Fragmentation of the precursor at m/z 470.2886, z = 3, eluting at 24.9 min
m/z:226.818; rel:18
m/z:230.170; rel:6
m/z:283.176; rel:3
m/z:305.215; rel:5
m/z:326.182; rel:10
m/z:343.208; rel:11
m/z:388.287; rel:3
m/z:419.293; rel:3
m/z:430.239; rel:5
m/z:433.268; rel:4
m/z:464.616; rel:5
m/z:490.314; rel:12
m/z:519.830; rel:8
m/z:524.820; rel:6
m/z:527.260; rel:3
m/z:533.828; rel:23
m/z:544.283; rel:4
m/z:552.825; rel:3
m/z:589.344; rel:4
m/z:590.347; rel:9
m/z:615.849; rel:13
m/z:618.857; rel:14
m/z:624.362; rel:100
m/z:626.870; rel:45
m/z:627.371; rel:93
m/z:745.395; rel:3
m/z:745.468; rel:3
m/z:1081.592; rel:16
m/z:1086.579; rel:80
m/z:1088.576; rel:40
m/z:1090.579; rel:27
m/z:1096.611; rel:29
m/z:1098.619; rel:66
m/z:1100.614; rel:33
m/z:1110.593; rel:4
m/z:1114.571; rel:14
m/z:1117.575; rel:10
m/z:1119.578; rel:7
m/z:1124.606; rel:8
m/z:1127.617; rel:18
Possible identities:
* [+304.2071]-QK[+304.2071]NSPAR, probability 90%
Modified residues: a TMTpro tag on the N-terminus and a TMTpro tag on K2
Chemical formula: C48[13C]14H107N15[15N]4O17
Theoretical neutral mass: 1407.8443 Da
Precursor mass error: -0.3 ppm
Explained intensity: 11%
Bond coverage: 4 of 6
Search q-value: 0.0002
Source protein: Acetylornithine/succinyldiaminopimelate aminotransferase (argD, Q6MRF9)
Residues: 167-173
Neutral mass: 1407.844 Da
Annotation: 305.215: whole tag, 326.182: y3-NH3, 343.208: y3, 430.239: y4, 433.268: b1, 464.616: precursor-NH3+++, 490.314: b3++, 524.820: b4-H2O++, 527.260: y5-NH3, 533.828: b4++, 544.283: y5

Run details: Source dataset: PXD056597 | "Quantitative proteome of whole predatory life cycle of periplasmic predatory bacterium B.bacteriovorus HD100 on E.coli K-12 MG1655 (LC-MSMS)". Species of origin: Bdellovibrio bacteriovorus HD100. Conditions of this sample: strain: HD100 and K-12 MG1655; material: cell pellet; genotype: wild type; medium: Ca/HEPES buffer. Digestion: trypsin. Analysis was carried out on Orbitrap Fusion Lumos.